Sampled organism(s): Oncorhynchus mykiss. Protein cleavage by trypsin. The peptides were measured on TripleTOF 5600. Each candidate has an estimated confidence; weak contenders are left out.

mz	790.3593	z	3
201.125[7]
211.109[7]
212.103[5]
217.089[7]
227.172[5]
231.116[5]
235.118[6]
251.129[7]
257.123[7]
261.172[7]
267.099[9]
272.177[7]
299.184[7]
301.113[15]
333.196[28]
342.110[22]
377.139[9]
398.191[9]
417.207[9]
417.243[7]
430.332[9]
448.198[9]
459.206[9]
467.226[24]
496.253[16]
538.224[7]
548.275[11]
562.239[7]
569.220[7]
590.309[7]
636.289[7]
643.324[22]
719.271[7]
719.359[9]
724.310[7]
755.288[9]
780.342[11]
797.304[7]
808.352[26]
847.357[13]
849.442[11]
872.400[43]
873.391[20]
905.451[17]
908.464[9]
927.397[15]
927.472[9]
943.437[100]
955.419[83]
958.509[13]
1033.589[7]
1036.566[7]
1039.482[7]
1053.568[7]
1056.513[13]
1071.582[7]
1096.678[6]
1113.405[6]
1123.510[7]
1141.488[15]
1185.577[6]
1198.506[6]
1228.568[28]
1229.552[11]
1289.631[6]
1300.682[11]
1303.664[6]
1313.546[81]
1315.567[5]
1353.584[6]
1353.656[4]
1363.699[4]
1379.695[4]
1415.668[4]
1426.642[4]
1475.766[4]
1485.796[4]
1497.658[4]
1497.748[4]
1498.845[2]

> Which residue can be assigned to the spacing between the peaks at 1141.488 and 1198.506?
Peak-to-peak difference 57.018; matches glycine (G), residue mass 57.021.

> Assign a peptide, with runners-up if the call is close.
1) SIEHPDEFWGDIANDFYWK - 99%

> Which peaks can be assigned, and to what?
{"b2": 201.125, "int HP": 235.118, "int AND": 301.113, "y2": 333.196, "b4": 467.226, "y3": 496.253, "b9-18^2+": 562.239, "y4": 643.324, "b7": 808.352, "y6": 872.400, "y7": 943.437, "b8": 955.419, "y8-17": 1039.482, "y8": 1056.513, "b9": 1141.488, "b10": 1198.506, "y10": 1228.568, "b11": 1313.546, "b12": 1426.642, "b13": 1497.658}

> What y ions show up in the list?
y2, y3, y4, y6, y7, y8 and y10.

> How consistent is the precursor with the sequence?
Theoretical m/z 790.3552; mass error +5.2 ppm.

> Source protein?
Propionate--CoA ligase (GSONMT00020351001, A0A060XLL1), residues 37 to 55 (not unique: other genes encoding it, 1).